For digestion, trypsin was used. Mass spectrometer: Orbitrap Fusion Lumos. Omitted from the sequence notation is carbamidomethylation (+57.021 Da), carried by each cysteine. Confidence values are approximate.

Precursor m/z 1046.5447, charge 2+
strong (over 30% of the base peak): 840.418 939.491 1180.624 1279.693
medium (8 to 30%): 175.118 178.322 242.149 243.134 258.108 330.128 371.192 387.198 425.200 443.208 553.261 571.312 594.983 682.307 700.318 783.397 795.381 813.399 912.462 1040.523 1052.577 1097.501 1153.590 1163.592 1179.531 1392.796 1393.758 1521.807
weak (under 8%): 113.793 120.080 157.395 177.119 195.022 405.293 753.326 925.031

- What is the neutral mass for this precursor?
  Taking the proton mass 1.00728 off the m/z and then multiplying by 2 gives 2091.075 Da.

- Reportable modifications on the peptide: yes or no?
  No, there is none to report.

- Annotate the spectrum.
  175.118,y1
387.198,y3
571.312,y5
783.397,y7
840.418,y8
939.491,y9
1052.577,y10
1180.624,y11
1279.693,y12
1392.796,y13
330.128,b3
443.208,b4
700.318,b6
813.399,b7
912.462,b8
1040.523,b9
1153.590,b10
1521.807,b14
1163.592,y11-NH3
425.200,b4-H2O
553.261,b5-H2O
682.307,b6-H2O
795.381,b7-H2O
242.149,internal LQ
243.134,internal EL
258.108,internal QE
371.192,internal ELQ

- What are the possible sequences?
  1. EAELQEIVQLVGPDALPDR - very high

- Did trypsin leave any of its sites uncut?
  Missed sites: 0.

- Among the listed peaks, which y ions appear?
  y1, y3, y5, y7, y8, y9, y10, y11, y12 and y13.

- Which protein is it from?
  A-type ATP synthase subunit A (atpA, Q6LYE7), residues 467 to 485.